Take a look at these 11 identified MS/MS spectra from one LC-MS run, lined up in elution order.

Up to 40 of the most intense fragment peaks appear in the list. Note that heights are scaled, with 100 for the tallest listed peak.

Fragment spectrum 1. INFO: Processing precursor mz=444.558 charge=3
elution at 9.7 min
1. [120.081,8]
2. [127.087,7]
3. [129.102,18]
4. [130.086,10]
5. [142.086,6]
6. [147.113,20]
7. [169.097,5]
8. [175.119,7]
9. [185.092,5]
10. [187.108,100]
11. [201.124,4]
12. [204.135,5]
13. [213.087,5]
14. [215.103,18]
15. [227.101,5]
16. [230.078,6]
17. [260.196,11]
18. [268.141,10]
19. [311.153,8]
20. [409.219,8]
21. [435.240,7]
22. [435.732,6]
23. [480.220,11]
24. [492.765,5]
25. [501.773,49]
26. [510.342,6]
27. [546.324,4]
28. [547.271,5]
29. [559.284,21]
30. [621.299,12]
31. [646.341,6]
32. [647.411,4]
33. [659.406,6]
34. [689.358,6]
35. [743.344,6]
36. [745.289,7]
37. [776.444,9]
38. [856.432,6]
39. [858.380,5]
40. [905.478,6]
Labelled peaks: 129.102 y1-H2O, 130.086 y1-NH3, 147.113 y1, 185.092 internal-DP-CO, 187.108 a2, 213.087 internal-DP, 215.103 b2, 227.101 internal-PE, 260.196 y2, 492.765 y8-H2O(2+), 501.773 y8(2+), 510.342 y4, 559.284 y9(2+), 647.411 y5, 743.344 internal-PEEHHI, 776.444 y6, 905.478 y7
Candidate: DVDPEEHHILK
Assignment confidence: 99%

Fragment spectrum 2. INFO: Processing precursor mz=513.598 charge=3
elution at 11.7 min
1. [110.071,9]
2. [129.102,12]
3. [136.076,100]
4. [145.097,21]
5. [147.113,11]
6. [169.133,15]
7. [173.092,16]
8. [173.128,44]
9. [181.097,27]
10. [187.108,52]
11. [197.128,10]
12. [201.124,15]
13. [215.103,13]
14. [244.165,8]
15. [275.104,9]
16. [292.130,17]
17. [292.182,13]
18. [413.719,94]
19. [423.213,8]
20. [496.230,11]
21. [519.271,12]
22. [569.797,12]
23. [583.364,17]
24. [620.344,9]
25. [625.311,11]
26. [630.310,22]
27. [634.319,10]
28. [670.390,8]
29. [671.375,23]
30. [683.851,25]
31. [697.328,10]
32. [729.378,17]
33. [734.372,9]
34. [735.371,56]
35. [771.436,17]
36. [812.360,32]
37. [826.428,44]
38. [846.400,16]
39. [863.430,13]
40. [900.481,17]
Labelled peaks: 110.071 immonium H, 145.097 a2, 173.092 b2, 244.165 a3, 292.182 y5(2+), 423.213 y11(3+), 519.271 y9(2+), 569.797 y10(2+), 625.311 b12-H2O(2+), 670.390 y6, 683.851 y12(2+), 734.372 y13(2+), 771.436 y7, 900.481 y8
Candidate: ATVETHETSPTLPR
Assignment confidence: 99%

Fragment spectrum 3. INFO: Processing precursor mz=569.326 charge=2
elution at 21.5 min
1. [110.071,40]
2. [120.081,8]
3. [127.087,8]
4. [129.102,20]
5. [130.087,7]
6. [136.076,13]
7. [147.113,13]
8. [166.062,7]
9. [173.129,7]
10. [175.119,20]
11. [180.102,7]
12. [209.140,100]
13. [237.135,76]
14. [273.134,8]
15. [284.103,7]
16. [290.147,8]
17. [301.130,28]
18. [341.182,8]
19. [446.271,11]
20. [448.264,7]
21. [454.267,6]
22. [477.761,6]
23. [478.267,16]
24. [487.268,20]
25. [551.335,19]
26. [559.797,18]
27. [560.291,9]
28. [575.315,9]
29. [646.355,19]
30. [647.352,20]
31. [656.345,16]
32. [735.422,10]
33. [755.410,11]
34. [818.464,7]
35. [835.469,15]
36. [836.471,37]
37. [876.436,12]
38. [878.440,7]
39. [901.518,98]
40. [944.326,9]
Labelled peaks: 110.071 immonium H, 129.102 y1-H2O, 130.087 y1-NH3, 147.113 y1, 209.140 a2, 237.135 b2, 341.182 internal-VPSG, 448.264 y4, 454.267 internal-PSGVI, 487.268 b10-H2O(2+), 901.518 y9
Candidate: HVPSGVIMAVK
Assignment confidence: 90%

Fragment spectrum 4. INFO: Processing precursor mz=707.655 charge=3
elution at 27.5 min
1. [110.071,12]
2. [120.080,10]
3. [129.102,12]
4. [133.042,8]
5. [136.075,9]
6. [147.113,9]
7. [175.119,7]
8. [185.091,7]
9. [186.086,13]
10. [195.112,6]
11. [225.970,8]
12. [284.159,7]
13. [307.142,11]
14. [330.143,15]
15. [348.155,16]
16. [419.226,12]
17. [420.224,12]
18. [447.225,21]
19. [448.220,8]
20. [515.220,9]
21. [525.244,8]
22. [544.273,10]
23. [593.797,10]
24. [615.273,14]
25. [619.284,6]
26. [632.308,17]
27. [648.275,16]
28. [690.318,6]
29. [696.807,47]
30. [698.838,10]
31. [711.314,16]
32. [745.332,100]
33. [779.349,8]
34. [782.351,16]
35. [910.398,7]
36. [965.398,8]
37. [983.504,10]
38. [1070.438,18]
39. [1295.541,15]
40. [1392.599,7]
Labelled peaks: 120.080 immonium F, 129.102 y1-H2O, 133.042 immonium C(cam), 136.075 immonium Y, 147.113 y1, 185.091 internal-PS, 186.086 b2, 195.112 internal-PP, 307.142 y2, 330.143 internal-PSY-H2O, 348.155 internal-PSY, 420.224 internal-PPPQ, 447.225 internal-PSYV, 515.220 b5-H2O, 525.244 y4, 544.273 internal-PSYVP, 615.273 b6-NH3, 632.308 b6, 648.275 y11(2+), 696.807 y12(2+), 711.314 y6, 745.332 y13(2+), 782.351 y7, 910.398 y8, 1070.438 y9, 1295.541 y11, 1392.599 y12
Candidate: ANPSYVPPPQC[Carbamidomethyl]QAGEFAC[Carbamidomethyl]K
Assignment confidence: 99%

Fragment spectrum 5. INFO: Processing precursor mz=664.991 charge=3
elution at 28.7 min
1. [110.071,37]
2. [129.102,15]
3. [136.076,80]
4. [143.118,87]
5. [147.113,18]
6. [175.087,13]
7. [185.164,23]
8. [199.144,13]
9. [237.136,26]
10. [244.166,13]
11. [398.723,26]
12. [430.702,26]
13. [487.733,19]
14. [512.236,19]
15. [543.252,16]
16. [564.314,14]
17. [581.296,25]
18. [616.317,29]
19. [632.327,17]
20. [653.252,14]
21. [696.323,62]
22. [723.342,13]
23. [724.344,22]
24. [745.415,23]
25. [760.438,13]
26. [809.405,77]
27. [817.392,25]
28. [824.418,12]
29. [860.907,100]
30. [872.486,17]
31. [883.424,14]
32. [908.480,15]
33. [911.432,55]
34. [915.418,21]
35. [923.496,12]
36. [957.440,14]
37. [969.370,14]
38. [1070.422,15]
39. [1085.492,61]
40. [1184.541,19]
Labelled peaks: 110.071 immonium H, 129.102 y1-H2O, 136.076 immonium Y, 147.113 y1, 185.164 a2, 237.136 internal-HV, 543.252 b9(2+), 564.314 b5, 581.296 y5, 632.327 y6-CH4SO, 696.323 y6, 745.415 y7-CH4SO, 809.405 y7, 908.480 y8, 915.418 b16-NH3(2+), 957.440 b8, 1085.492 b9, 1184.541 b10
Candidate: LVDHVYDDQVIDSM[Oxidation]TVK
Assignment confidence: 90%

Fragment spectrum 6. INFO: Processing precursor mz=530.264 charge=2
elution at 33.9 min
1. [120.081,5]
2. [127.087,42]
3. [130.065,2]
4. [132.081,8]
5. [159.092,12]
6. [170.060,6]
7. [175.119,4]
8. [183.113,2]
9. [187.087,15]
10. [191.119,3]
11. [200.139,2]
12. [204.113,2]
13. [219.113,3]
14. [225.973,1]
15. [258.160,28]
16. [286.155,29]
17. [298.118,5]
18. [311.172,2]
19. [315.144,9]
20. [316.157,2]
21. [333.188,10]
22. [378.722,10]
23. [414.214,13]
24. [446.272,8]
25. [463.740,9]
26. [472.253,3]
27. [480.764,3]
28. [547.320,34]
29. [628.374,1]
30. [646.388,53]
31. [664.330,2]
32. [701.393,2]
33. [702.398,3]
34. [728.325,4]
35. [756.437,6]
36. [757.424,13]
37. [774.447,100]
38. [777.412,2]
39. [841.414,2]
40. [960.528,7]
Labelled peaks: 120.081 immonium F, 191.119 a2, 219.113 b2, 472.253 b5-H2O, 664.330 y6-CH4SO, 728.325 y6, 777.412 y7-CH4SO, 841.414 y7
Candidate: FAIGTEFM[Oxidation]K
Assignment confidence: 90%

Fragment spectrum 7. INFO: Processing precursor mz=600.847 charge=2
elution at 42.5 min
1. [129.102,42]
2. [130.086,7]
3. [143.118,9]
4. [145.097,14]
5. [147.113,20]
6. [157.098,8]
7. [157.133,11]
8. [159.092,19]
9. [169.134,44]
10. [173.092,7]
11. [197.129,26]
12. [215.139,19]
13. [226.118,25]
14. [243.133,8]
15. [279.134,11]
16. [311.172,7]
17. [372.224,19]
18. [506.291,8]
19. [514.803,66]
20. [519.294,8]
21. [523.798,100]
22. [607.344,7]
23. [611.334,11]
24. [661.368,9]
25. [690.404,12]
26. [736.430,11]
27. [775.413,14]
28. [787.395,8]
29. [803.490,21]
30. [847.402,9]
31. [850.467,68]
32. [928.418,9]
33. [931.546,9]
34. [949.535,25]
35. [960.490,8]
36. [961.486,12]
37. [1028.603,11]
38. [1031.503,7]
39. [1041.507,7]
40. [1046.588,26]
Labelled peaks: 129.102 y1-H2O, 130.086 y1-NH3, 145.097 a2, 147.113 y1, 173.092 b2, 506.291 y9-NH3(2+), 514.803 y9(2+), 690.404 y6, 803.490 y7, 931.546 y8, 1028.603 y9
Candidate: TAPQISELLTK
Assignment confidence: 99%
Probably mixed in: GVPVNYELALK/2 at m/z 601.84, with 157.098 b2, 736.430 y6, 850.467 y7, 949.535 y8, 1046.588 y9

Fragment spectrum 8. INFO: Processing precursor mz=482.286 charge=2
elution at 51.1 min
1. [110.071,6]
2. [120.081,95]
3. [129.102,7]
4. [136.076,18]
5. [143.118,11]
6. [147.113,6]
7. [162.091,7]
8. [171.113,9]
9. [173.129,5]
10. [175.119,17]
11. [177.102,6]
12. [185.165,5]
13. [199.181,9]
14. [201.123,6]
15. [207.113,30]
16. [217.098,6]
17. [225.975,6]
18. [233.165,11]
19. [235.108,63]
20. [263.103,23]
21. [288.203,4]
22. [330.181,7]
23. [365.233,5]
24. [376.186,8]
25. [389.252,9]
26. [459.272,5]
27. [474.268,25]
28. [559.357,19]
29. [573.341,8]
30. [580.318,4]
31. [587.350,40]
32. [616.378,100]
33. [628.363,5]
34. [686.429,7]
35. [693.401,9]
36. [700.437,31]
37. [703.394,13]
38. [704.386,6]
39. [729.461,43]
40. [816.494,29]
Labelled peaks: 120.081 immonium F, 143.118 internal-IG-CO, 171.113 internal-IG, 173.129 internal-SI-CO, 175.119 y1, 201.123 internal-SI, 207.113 a2, 217.098 b2-H2O, 235.108 b2, 330.181 b3-H2O, 365.233 y7(2+), 389.252 y3, 559.357 y5, 616.378 y6, 729.461 y7, 816.494 y8
Candidate: FSIGGILTR
Assignment confidence: 99%

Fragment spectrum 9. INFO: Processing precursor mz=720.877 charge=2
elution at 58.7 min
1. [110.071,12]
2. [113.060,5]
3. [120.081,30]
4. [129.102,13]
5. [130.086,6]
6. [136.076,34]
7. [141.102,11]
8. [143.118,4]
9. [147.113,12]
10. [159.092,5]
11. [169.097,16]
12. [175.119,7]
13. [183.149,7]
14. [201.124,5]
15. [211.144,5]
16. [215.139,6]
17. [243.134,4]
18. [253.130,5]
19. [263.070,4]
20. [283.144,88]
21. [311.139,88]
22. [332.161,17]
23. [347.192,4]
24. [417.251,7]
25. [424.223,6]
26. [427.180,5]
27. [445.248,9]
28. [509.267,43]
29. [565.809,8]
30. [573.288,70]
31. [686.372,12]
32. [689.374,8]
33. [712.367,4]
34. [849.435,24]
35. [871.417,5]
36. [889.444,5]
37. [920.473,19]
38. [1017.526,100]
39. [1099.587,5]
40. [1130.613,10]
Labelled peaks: 120.081 immonium F, 129.102 y1-H2O, 130.086 y1-NH3, 136.076 immonium Y, 141.102 internal-PA-CO, 147.113 y1, 169.097 internal-PA, 183.149 internal-LP-CO, 211.144 internal-LP, 283.144 a2, 311.139 b2, 332.161 internal-PAY, 347.192 y3, 424.223 b3, 427.180 internal-PEAE, 445.248 internal-YLPA, 509.267 y9(2+), 565.809 y10(2+), 573.288 y5, 686.372 y6, 712.367 p-NH3(2+), 849.435 y7, 920.473 y8, 1017.526 y9, 1130.613 y10
Candidate: FYLPAYIPEAEK
Assignment confidence: 99%

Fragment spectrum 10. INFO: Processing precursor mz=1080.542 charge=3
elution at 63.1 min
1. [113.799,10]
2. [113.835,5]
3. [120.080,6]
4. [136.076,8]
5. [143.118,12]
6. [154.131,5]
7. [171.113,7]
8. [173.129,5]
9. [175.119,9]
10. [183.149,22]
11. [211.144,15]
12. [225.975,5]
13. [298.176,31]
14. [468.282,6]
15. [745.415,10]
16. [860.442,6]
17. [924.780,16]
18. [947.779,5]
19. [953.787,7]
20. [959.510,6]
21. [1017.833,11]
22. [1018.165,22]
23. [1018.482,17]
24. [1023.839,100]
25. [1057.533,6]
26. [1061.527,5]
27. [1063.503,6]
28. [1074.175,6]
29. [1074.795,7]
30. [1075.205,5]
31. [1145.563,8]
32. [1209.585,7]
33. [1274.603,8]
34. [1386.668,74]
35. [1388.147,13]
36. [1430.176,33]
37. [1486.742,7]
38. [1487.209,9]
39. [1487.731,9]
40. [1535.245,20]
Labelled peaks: 143.118 a2, 171.113 b2, 175.119 y1, 298.176 internal-PLS, 468.282 b5, 745.415 y6, 860.442 y7, 959.510 y8, 1023.839 y26(3+), 1209.585 y20(2+), 1386.668 y23(2+), 1430.176 y24(2+), 1486.742 y25(2+), 1535.245 y26(2+)
Candidate: AVPLSPQEESELERVEEEQTVDELQSLR
Assignment confidence: 90%

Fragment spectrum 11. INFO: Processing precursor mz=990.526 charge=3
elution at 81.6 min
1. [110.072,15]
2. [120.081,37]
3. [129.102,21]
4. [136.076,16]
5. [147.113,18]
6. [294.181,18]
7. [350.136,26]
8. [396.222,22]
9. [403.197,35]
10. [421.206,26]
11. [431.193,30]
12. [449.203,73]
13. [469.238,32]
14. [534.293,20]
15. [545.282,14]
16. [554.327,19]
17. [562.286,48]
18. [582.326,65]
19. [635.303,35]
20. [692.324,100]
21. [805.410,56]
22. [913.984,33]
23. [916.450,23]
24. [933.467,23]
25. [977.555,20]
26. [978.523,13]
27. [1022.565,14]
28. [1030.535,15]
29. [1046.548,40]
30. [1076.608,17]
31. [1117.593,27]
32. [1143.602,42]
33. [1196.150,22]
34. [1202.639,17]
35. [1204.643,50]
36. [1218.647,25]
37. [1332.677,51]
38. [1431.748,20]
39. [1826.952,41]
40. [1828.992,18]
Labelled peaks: 120.081 immonium F, 129.102 y1-H2O, 136.076 immonium Y, 147.113 y1, 294.181 y2, 350.136 b3, 396.222 internal-PLGQ, 421.206 a4, 431.193 b4-H2O, 449.203 b4, 469.238 internal-PGSIN, 534.293 a5, 562.286 b5, 582.326 internal-PGSINI, 635.303 y5, 692.324 y6, 805.410 y7, 913.984 y17(2+), 933.467 y8, 1046.548 y9, 1117.593 y10, 1143.602 b11, 1204.643 y23(2+), 1332.677 y12, 1431.748 y13, 1826.952 y17
Candidate: EYGVIPGSINIPLGQVNTALQLGPDEFK
Assignment confidence: 99%

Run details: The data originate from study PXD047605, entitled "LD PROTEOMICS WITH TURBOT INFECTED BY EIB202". The specimen is from Scophthalmus maximus. Liver homogenised in sucrose buffer, lipid droplets purified by ultracentrifugation and washing, proteins extracted; 4D label-free LC-MS/MS on Q Exactive HF. Conditions of this sample: material: liver lipid droplets; time: 48 hours post-injection; treatment: PBS injection (control). Digestion of the proteins employed trypsin. Precursors were fragmented using HCD; instrument: Q Exactive HF.